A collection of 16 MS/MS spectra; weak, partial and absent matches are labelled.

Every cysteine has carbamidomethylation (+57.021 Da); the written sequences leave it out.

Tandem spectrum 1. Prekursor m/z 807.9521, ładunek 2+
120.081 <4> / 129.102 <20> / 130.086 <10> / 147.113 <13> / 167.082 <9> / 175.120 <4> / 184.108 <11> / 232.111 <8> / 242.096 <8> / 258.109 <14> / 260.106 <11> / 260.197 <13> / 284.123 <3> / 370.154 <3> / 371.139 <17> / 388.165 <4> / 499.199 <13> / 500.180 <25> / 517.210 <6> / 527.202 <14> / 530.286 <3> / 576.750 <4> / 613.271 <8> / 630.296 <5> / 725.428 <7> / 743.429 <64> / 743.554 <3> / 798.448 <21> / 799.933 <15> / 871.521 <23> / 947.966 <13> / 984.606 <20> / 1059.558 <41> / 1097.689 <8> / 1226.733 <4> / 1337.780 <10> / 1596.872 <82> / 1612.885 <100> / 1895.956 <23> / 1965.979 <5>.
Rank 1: QMQEILKPGETVLK with an M+1 precursor, confident
Chemical formula: C71H124N18O22S | Intensity explained: 50% | Protein's organism: Nematostella vectensis | Residues whose order the peaks leave open: Q1-M2, P8-V12
Peak assignments:
* 743.429 = y7
* 500.180 = b4-NH3
* 871.521 = y8
* 798.448 = precursor-H2O 2+
* 984.606 = y9
* 129.102 = y1-H2O
* 371.139 = b3-NH3
* 258.109 = int(QE)
* 260.197 = y2
* 499.199 = b4-H2O
* 147.113 = y1
* 260.106 = b2
* 1337.780 = y12-NH3
* 130.086 = y1-NH3
* 613.271 = b5-NH3
* 1097.689 = y10
* 232.111 = a2
* 242.096 = b2-H2O
* 725.428 = y7-H2O
* 517.210 = b4
* 630.296 = b5
* 1226.733 = y11
* 388.165 = b3
* 284.123 = int(PGE)
* 370.154 = b3-H2O

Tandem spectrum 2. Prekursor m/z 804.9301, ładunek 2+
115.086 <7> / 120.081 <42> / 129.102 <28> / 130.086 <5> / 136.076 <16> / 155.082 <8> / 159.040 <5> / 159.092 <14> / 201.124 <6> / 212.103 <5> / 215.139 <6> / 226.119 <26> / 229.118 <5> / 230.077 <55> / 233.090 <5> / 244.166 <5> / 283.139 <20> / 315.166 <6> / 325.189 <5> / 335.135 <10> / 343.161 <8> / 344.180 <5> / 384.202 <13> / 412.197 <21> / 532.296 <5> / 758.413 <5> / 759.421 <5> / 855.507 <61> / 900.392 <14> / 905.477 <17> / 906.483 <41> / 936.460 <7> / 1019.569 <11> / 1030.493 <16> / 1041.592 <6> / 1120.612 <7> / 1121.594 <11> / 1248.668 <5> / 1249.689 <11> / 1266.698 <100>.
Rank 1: (+43.01)-DAIPGAWPWQIALK, tentative
Peak assignments:
* 1266.698 = y11
* 855.507 = y7
* 230.077 = b2
* 129.102 = y1-H2O
* 226.119 = int(PGA)
* 412.197 = int(PWQ)
* 159.092 = immonium W
* 343.161 = b3
* 155.082 = int(PG)
* 315.166 = a3
* 1041.592 = y8
* 159.040 = b1
* 130.086 = y1-NH3

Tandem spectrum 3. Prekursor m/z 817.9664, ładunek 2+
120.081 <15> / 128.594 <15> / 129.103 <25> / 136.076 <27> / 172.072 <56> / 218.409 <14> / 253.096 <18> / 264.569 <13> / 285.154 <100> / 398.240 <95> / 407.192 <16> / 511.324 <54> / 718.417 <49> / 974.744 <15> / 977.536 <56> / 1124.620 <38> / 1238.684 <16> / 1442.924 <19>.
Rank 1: (+43.01)-QILLFSATFPISVR, tentative
Peak assignments:
* 285.154 = b2
* 398.240 = b3
* 172.072 = b1
* 977.536 = y9
* 511.324 = b4
* 718.417 = y6
* 1124.620 = y10
* 407.192 = int(FSAT)
* 120.081 = immonium F

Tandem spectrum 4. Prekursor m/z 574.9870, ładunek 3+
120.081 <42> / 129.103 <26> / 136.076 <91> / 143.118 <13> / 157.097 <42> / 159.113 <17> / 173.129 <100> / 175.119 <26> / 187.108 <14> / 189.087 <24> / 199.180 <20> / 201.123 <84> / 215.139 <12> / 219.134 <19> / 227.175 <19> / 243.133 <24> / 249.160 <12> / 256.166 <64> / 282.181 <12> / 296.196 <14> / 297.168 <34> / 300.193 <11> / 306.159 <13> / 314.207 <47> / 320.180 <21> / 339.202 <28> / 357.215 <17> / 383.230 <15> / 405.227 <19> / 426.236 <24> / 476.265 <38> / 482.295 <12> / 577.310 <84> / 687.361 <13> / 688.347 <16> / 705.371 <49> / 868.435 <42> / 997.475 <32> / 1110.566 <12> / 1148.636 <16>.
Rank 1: SLLLSVLEYQTAVMR, confident
Chemical formula: C77H131N19O23S | Precursor mass error: +0.3 ppm | Intensity explained: 67% | Protein's organism: Nematostella vectensis | Residues whose order the peaks leave open: S1-L2, L4-V6
Peak assignments:
* 173.129 = a2
* 136.076 = immonium Y
* 577.310 = y5
* 201.123 = b2
* 705.371 = y6
* 314.207 = b3
* 868.435 = y7
* 476.265 = y4
* 997.475 = y8
* 175.119 = y1
* 243.133 = int(LE)
* 199.180 = int(LL-CO)
* 405.227 = y3
* 227.175 = int(LL)
* 159.113 = int(SV-CO)
* 688.347 = y6-NH3
* 296.196 = b3-H2O
* 187.108 = int(SV)
* 306.159 = y2
* 687.361 = y6-H2O
* 215.139 = int(LE-CO)
* 1110.566 = y9
* 282.181 = int(LSV-H2O)
* 300.193 = int(LSV)

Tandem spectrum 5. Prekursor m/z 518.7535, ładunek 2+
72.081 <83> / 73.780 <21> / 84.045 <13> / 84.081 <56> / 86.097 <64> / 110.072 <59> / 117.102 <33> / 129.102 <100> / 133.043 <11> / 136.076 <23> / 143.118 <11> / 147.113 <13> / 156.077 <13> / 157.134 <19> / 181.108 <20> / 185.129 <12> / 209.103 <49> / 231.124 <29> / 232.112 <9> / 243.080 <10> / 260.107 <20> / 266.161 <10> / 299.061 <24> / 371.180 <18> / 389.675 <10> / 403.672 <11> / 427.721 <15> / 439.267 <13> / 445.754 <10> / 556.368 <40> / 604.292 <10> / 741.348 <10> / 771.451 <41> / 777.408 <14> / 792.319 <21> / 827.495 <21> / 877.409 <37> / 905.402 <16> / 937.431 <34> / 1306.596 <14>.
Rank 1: VCSNHHGLI, fairly confident
Chemical formula: C43H69N15O13S | Precursor mass error: +0.4 ppm | Intensity explained: 37% | Protein's organism: Nematostella vectensis | Residues whose order the peaks leave open: S3-H5, H6-G7
Peak assignments:
* 72.081 = immonium V
* 86.097 = immonium L/I
* 110.072 = immonium H
* 877.409 = a8
* 937.431 = y8
* 792.319 = b7
* 260.107 = b2
* 905.402 = b8
* 777.408 = y7
* 439.267 = y4
* 133.043 = immonium C(cam)
* 232.112 = a2

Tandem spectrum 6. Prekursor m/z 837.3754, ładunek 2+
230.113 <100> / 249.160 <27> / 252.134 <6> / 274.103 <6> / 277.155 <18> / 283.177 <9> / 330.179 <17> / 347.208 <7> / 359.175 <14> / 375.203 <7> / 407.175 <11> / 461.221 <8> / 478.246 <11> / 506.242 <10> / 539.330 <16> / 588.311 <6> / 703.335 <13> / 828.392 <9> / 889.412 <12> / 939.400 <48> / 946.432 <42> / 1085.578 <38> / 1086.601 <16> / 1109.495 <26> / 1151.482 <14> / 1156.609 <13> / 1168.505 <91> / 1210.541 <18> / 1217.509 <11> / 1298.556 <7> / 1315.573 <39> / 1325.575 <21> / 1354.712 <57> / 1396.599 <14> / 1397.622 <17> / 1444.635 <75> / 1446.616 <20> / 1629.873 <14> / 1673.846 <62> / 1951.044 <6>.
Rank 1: GAVMFPYYHSYQPN, fairly confident
Chemical formula: C79H104N18O21S | Precursor mass error: +1.1 ppm | Intensity explained: 40% | Protein's organism: Nematostella vectensis | Residues whose order the peaks leave open: G1-V3, P6-Q12, P13-N14
Peak assignments:
* 230.113 = y2
* 1168.505 = y9
* 1444.635 = b12
* 1315.573 = y10
* 1446.616 = y11
* 359.175 = b4
* 1151.482 = y9-NH3
* 478.246 = a5
* 506.242 = b5
* 1298.556 = b11-H2O

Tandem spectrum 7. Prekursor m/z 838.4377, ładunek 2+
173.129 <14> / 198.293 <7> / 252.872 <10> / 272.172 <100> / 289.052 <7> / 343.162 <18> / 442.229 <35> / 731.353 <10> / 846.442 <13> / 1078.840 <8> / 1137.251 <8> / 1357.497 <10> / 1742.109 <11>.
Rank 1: (+43.01)-LADVYQIVTSVGDPR, tentative
Peak assignments:
* 272.172 = y2
* 442.229 = b4
* 343.162 = b3
* 846.442 = b7

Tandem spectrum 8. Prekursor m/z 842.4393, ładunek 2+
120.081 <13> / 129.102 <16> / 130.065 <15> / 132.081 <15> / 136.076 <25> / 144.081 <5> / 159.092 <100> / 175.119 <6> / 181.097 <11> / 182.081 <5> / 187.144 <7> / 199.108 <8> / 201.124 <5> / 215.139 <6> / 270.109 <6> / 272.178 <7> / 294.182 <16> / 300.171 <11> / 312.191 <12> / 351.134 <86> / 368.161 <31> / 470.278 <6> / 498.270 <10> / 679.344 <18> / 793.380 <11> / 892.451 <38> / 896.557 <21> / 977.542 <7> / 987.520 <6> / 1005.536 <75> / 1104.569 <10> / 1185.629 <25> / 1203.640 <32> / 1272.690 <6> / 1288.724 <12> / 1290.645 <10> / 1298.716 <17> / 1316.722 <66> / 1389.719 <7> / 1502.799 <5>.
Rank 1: GPDTATLHVLPTLWY, confident
Chemical formula: C80H118N18O22 | Precursor mass error: -1.6 ppm | Intensity explained: 72% | Protein's organism: Nematostella vectensis | Residues whose order the peaks leave open: G1-D3, T4-H8, P11-T12
Peak assignments:
* 159.092 = immonium W
* 1005.536 = b10
* 1316.722 = b13
* 892.451 = b9
* 1203.640 = b12
* 368.161 = y2
* 1185.629 = b12-H2O
* 136.076 = immonium Y
* 679.344 = y5
* 1298.716 = b13-H2O
* 294.182 = int(LPT-H2O)
* 312.191 = int(LPT)
* 1288.724 = a13
* 300.171 = int(LW)
* 793.380 = b8
* 181.097 = int(PT-H2O)
* 498.270 = int(PTLW)
* 199.108 = int(PT)
* 187.144 = int(TL-CO)
* 977.542 = a10
* 272.178 = int(LW-CO)
* 215.139 = int(TL)
* 987.520 = b10-H2O
* 270.109 = b3
* 1502.799 = b14
* 182.081 = y1

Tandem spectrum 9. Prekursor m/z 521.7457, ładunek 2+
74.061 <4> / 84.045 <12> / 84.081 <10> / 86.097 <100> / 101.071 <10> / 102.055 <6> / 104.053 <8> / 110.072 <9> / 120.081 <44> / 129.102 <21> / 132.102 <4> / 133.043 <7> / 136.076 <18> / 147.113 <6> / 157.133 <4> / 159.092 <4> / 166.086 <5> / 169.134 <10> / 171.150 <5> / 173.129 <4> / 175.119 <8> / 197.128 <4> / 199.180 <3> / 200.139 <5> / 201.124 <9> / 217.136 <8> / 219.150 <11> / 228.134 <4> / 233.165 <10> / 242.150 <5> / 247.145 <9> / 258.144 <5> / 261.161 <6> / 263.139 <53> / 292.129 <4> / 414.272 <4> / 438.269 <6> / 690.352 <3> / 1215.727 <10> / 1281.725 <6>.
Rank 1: SGISGSYQPF, doubtful
Peak assignments:
* 86.097 = immonium L/I
* 263.139 = y2
* 120.081 = immonium F
* 136.076 = immonium Y
* 84.045 = immonium Q-NH3
* 101.071 = immonium Q
* 201.124 = int(IS)
* 166.086 = y1
* 258.144 = b3
* 173.129 = int(IS-CO)
* 292.129 = int(YQ)

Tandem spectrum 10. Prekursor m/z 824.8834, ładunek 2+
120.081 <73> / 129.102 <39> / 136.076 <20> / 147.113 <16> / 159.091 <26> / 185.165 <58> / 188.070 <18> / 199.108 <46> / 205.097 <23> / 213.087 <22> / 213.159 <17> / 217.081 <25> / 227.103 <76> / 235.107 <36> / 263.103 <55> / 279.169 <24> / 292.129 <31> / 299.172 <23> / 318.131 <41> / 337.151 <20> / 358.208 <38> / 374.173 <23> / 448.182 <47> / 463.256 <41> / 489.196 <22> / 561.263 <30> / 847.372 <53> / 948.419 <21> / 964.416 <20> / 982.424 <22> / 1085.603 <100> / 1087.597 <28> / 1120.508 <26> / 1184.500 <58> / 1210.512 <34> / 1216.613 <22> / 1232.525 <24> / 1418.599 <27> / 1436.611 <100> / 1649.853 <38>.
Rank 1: VIPEFDTPGHTYSW, fairly confident
Chemical formula: C78H105N17O23 | Precursor mass error: -2.8 ppm | Intensity explained: 36% | Protein's organism: Nematostella vectensis | Residues whose order the peaks leave open: V1-I2, P3-E4, F5-D6, P8-Y12
Peak assignments:
* 1436.611 = y12
* 120.081 = immonium F
* 185.165 = a2
* 847.372 = y7
* 1210.512 = y10
* 292.129 = y2
* 1418.599 = y12-H2O
* 159.091 = immonium W
* 205.097 = y1
* 374.173 = int(PEF)
* 489.196 = int(PEFD)
* 948.419 = y8
* 136.076 = immonium Y
* 213.159 = b2

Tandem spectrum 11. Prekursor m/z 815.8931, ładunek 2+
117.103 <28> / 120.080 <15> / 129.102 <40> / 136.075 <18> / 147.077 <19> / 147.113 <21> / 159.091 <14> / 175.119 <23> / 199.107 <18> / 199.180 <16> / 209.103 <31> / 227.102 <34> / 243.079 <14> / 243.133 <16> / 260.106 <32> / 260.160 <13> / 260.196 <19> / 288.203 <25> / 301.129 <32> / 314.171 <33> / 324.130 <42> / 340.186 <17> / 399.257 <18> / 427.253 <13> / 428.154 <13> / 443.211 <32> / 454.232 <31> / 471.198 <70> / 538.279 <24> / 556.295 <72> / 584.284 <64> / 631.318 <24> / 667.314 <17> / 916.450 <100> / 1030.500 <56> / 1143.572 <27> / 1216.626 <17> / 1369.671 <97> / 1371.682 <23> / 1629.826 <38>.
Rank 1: VCPELNPTSPFPDR with an M+2 precursor, fairly confident
Chemical formula: C71H109N19O23S | Intensity explained: 33% | Protein's organism: Nematostella vectensis | Residues whose order the peaks leave open: V1-C2, P3-E4, P7-S9, P10-D13
Peak assignments:
* 916.450 = y8
* 1369.671 = y12
* 1030.500 = y9
* 260.106 = b2
* 454.232 = int(PELN)
* 1143.572 = y10
* 631.318 = y5
* 175.119 = y1
* 340.186 = int(PEL)
* 120.080 = immonium F

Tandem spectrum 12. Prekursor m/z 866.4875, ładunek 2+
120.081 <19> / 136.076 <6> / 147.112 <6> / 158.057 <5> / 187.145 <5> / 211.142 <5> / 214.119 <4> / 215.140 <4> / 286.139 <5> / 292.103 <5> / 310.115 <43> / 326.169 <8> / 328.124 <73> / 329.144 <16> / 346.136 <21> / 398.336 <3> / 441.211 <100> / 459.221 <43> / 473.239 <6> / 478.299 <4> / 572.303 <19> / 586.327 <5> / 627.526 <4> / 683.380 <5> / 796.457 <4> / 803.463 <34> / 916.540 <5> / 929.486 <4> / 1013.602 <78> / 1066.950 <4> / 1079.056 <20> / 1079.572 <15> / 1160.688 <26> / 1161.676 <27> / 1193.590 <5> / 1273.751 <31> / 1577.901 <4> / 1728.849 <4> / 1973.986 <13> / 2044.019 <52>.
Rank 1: (+43.01)-NSTIIFPLPIDFIAK, fairly confident
Chemical formula: C83H130N18O22 | Precursor mass error: -0.2 ppm | Intensity explained: 68% | Protein's organism: Nematostella vectensis | Residues whose order the peaks leave open: S2-T3, P9-D11, F12-A14
Peak assignments:
* 441.211 = b4-H2O
* 1013.602 = y9
* 328.124 = b3-H2O
* 459.221 = b4
* 803.463 = y7
* 1273.751 = y11
* 1160.688 = y10
* 346.136 = b3
* 572.303 = b5
* 120.081 = immonium F
* 326.169 = int(PID)
* 147.112 = y1
* 473.239 = int(PIDF)
* 683.380 = int(PLPIDF)
* 158.057 = b1
* 211.142 = int(PL)
* 586.327 = int(PIDFI)
* 916.540 = y8
* 187.145 = int(TI-CO)
* 215.140 = int(TI)
* 478.299 = y4

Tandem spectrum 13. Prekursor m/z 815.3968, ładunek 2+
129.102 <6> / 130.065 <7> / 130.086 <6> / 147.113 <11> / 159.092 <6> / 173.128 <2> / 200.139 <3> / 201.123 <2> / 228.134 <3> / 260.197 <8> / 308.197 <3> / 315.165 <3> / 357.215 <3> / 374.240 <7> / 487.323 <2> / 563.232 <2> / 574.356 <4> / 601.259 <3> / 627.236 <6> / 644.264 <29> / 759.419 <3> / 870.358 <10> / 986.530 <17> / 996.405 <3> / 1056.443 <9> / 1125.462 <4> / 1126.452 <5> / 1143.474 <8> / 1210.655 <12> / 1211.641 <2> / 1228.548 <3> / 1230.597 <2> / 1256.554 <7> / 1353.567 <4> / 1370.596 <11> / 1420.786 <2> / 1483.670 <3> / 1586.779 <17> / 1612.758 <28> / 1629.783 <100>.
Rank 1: (+43.01)-AEREDPEWSLNIK, leaning
Peak assignments:
* 1629.783 = precursor
* 644.264 = b5
* 986.530 = y8
* 1370.596 = b11
* 147.113 = y1
* 870.358 = b7
* 1056.443 = b8
* 260.197 = y2
* 1143.474 = b9
* 374.240 = y3
* 1256.554 = b10
* 130.086 = y1-NH3
* 159.092 = immonium W
* 129.102 = y1-H2O
* 627.236 = b5-NH3
* 1126.452 = b9-NH3
* 574.356 = y5
* 1353.567 = b11-NH3
* 1125.462 = b9-H2O
* 357.215 = y3-NH3
* 1483.670 = b12
* 315.165 = int(SLN)
* 228.134 = int(LN)
* 200.139 = int(LN-CO)
* 487.323 = y4
* 173.128 = int(SL-CO)
* 563.232 = b9-H2O 2+
* 1230.597 = y10
* 201.123 = int(SL)

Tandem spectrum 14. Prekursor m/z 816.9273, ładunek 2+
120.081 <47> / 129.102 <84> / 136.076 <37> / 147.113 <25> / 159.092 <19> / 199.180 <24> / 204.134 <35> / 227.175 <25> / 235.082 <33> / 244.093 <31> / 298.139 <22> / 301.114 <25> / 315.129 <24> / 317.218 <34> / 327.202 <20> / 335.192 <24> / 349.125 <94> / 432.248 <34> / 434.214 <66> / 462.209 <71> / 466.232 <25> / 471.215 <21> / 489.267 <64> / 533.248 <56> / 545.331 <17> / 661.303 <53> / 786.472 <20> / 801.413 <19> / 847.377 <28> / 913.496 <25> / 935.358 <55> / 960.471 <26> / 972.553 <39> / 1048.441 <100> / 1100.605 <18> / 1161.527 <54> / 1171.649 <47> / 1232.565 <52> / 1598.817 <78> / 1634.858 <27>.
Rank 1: HN(-17.03)NIAQWLQIDLGK, tentative; alternatively HNN(-17.03)IAQWLQIDLGK, doubtful
The fragments leave the site open.
Peak assignments (first sequence):
* 349.125 = b3
* 129.102 = y1-H2O
* 462.209 = b4
* 434.214 = a4
* 533.248 = b5
* 661.303 = b6
* 1171.649 = y10
* 972.553 = y8
* 204.134 = y2
* 317.218 = y3
* 432.248 = y4
* 235.082 = b2
* 847.377 = b7
* 960.471 = b8
* 147.113 = y1
* 786.472 = y7
* 159.092 = immonium W
* 1100.605 = y9
* 545.331 = y5

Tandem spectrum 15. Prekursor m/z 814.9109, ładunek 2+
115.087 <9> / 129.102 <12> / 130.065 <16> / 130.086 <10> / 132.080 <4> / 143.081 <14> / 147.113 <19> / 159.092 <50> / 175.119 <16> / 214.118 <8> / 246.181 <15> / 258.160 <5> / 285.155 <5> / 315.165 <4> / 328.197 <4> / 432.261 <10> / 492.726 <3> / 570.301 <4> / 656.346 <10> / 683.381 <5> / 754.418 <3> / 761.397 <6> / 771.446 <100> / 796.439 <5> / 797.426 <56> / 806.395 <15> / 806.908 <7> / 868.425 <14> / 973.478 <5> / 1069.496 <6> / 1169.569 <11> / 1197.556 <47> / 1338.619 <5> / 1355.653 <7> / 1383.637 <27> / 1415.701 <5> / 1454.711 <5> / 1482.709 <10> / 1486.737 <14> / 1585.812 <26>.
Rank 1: (+43.01)-VATQGRPDSNQWVK, fairly confident
Chemical formula: C69H109N23O23 | Precursor mass error: +0.4 ppm | Intensity explained: 55% | Residues whose order the peaks leave open: Q4-R6, P7-D8, S9-N10
Peak assignments:
* 159.092 = immonium W
* 1197.556 = b11
* 1383.637 = b12
* 147.113 = y1
* 806.395 = precursor-NH3 2+
* 246.181 = y2
* 1486.737 = y13
* 868.425 = b8
* 143.081 = b1
* 129.102 = y1-H2O
* 1169.569 = y10-NH3
* 1482.709 = b13
* 130.086 = y1-NH3
* 432.261 = y3
* 656.346 = b6
* 115.087 = a1
* 214.118 = b2
* 761.397 = y6
* 1069.496 = b10
* 1415.701 = y12
* 973.478 = y8
* 1454.711 = a13
* 315.165 = b3

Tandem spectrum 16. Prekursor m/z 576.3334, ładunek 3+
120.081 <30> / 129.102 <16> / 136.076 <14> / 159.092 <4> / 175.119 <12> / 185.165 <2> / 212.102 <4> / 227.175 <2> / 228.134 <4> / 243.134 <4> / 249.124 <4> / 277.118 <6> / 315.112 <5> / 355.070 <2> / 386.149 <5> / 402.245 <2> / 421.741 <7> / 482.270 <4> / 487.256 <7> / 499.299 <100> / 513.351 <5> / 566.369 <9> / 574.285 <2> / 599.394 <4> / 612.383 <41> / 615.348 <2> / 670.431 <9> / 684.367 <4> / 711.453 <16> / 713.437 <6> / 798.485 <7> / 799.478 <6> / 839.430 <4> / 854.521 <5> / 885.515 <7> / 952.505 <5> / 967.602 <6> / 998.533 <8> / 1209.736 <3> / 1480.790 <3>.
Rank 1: (+43.01)-ALKPLFESSVLPNLR, fairly confident
Chemical formula: C79H131N21O22 | Precursor mass error: +0.4 ppm | Intensity explained: 71% | Protein's organism: Nematostella vectensis | Residues whose order the peaks leave open: A1-L2, K3-L5, N13-L14
Peak assignments:
* 499.299 = y4
* 612.383 = y5
* 120.081 = immonium F
* 711.453 = y6
* 175.119 = y1
* 566.369 = b5
* 998.533 = b9-H2O
* 885.515 = y8
* 798.485 = y7
* 421.741 = b7 2+
* 487.256 = int(PLFE)
* 277.118 = int(FE)
* 713.437 = b6
* 482.270 = y4-NH3
* 212.102 = int(PN)
* 249.124 = int(FE-CO)
* 228.134 = b2
* 574.285 = int(PLFES)
* 402.245 = y3

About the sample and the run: Taxonomy: Nematostella vectensis. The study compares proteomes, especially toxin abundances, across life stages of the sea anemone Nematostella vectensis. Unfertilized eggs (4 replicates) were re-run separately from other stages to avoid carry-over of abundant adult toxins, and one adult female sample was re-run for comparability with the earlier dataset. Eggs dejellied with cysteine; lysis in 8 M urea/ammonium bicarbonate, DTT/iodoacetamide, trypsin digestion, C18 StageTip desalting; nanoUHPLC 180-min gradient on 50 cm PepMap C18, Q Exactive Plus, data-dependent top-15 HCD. Cleaved with trypsin. These are deconvoluted peaks, so an ion of higher charge, the precursor included, can appear at its 1+ m/z.